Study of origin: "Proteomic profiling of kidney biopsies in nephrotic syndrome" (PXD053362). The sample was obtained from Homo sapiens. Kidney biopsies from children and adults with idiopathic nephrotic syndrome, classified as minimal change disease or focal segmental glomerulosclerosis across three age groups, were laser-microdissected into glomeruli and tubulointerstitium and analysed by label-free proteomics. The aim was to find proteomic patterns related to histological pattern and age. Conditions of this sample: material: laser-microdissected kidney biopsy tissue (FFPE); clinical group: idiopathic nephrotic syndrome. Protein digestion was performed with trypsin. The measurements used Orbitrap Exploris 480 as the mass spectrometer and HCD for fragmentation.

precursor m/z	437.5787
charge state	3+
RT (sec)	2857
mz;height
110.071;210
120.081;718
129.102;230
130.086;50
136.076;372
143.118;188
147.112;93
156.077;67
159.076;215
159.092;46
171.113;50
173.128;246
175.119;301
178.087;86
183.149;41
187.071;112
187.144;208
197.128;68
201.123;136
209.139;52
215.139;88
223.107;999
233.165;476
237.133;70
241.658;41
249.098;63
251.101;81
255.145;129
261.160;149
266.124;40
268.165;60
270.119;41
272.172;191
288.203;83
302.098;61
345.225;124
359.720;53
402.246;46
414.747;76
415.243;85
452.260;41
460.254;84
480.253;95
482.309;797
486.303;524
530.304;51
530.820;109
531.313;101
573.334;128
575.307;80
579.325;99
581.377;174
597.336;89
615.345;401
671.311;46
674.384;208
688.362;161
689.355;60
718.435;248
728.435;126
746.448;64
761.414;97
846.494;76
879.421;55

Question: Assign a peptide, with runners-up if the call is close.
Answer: SYTLQHVPIPR
Estimated probability: 99%

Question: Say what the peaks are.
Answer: H immonium = 110.071 | Y immonium = 136.076 | y1 = 175.119 | a2 = 223.107 | y4^2 = 241.658 | b2 = 251.101 | y2-NH3 = 255.145 | y2 = 272.172 | y6^2 = 359.720 | int. TLQH = 480.253 | y4 = 482.309 | y9^2 = 530.820 | y5 = 581.377 | y6 = 718.435 | y7 = 846.494

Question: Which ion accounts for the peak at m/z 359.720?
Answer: The peak at m/z 359.720 comes from y6^2, that is, the last 6 residues (HVPIPR), charge 2+.